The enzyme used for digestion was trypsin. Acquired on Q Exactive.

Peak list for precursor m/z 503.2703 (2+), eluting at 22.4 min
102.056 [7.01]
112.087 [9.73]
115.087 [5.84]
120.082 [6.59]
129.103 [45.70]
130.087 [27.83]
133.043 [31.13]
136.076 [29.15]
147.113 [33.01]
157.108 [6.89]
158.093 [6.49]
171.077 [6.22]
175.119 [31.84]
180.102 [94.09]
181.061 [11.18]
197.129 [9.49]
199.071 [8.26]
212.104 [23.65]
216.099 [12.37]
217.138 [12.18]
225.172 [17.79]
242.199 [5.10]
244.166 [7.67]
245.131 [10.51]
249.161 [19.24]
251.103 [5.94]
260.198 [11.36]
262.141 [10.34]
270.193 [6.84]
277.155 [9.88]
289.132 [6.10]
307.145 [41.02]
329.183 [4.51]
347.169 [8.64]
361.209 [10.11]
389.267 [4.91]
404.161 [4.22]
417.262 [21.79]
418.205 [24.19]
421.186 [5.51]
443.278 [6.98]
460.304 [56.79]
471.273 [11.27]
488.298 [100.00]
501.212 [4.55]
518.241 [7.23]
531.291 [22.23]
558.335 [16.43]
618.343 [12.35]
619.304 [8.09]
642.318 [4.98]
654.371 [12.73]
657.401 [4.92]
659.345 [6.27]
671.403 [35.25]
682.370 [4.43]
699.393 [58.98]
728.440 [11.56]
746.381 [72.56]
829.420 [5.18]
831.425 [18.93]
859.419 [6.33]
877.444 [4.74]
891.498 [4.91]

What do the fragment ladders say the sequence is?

Precursor: m/z 503.2703; charge: 2+; neutral mass: 1004.526 Da.

y series, C-terminal residue first, counted from water plus a proton (19.018):
y1 147.113: +128.095 = K
y2 307.145: +160.032 = C(+57.02)
y3 421.186: +114.041 = N
y4 518.241: +97.055 = P
Taking the last y ion from MH+ leaves 487.29 = residues not identified by this step

The b-ion series, read from the N-terminus, with a start of 1.007 (one proton):
b2 270.193: +269.186 = a gap, perhaps L/I + R
b3 417.262: +147.069 = F
b4 488.298: +71.036 = A
b6 699.393: +211.095 = a gap, perhaps N + P
b7 859.419: +160.026 = C(+57.02)
Step from the last b ion to MH+ less water: 128.10 = K

That gives <269.186>FAPNC(+57.02)K; these steps do not settle the rest.

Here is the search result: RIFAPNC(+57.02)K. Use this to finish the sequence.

The gap of 269.186 is RI, calculated 269.185.
Total: 1004.523 Da calculated, 1004.526 Da from the precursor.

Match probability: 99%
Fragment assignments:
mz,ion
112.09,imm. R-NH3
120.08,imm. F
129.10,y1-H2O+
130.09,y1-NH3+
133.04,imm. C(cam)
147.11,y1+
242.20,a2+
270.19,b2+
289.13,y2-H2O+
307.15,y2+
389.27,a3+
404.16,y3-NH3+
417.26,b3+
421.19,y3+
460.30,a4+
471.27,b4-NH3+
488.30,b4+
501.21,y4-NH3+
518.24,y4+
671.40,a6+
682.37,b6-NH3+
699.39,b6+
831.43,a7+
859.42,b7+